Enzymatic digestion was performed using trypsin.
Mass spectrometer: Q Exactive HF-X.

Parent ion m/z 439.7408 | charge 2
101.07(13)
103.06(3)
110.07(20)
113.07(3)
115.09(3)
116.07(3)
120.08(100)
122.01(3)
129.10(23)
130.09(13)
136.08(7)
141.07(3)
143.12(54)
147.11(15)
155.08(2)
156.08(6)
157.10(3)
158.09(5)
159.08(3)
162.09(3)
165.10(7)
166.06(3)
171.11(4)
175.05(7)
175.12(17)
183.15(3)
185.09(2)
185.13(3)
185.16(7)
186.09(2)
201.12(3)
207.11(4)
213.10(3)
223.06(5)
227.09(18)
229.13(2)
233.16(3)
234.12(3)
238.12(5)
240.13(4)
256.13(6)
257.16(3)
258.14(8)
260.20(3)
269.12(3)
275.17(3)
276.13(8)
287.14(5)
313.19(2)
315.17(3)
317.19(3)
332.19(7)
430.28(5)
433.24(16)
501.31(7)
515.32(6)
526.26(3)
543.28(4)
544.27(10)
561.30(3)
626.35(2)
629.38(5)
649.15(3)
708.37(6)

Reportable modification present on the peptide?
No, none to report.

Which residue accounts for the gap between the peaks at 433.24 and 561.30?
With a residue mass of 128.06, glutamine (Q) matches the gap of 128.06.

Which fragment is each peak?
y1 (147.11) | y2 (275.17) | y3 (332.19) | y4 (433.24) | y5 (561.30) | y6 (708.37) | b2 (171.11) | y1-H2O (129.10) | y1-NH3 (130.09) | y2-H2O (257.16) | y2-NH3 (258.14) | y3-NH3 (315.17) | y5-H2O (543.28) | y5-NH3 (544.27) | a2 (143.12) | int(TG-H2O) (141.07) | int(GQ-CO) (158.09) | int(TG) (159.08) | int(GQ) (186.09) | int(QTG-H2O) (269.12) | int(FQ) (276.13) | int(QTG) (287.14) | Q immonium (101.07) | F immonium (120.08)

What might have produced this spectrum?
GLFQTGQK
Certainty: firm